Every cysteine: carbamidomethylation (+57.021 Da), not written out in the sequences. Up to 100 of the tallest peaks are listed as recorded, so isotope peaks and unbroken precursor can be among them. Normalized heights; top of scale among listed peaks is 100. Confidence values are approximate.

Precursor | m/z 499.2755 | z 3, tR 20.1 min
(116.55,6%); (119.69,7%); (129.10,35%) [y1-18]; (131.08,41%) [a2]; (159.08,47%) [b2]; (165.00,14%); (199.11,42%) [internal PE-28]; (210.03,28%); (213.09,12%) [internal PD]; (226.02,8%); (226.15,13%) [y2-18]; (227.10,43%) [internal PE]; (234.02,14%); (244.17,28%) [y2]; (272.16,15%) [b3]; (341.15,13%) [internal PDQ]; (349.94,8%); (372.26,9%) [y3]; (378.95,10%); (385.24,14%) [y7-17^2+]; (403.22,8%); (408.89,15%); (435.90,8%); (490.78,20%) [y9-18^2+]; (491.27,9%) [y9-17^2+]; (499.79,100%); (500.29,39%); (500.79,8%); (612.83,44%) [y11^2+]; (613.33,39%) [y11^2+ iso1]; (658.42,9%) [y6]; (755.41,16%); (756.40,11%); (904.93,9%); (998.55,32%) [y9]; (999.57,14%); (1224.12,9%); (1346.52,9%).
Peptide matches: {"SALPEPDQSAKKPK": "90%"}
Theoretical neutral mass: 1494.8042 Da | Bonds covered: 6 of 13 | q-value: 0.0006 | Source protein: Coilin (COIL, Q8RWK8) | Location: 520-533 | Order not fixed by the main ion series: S1-A2, P4-E5, P6-Q8, S9-K11, P13-K14

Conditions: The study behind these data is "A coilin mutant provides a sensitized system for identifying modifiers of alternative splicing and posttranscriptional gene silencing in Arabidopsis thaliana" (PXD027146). Species: Arabidopsis thaliana. Recorded for this sample: strain: Col-0; material: seedlings; time: 2 weeks old. Enzyme: trypsin. Acquired on Q Exactive with HCD.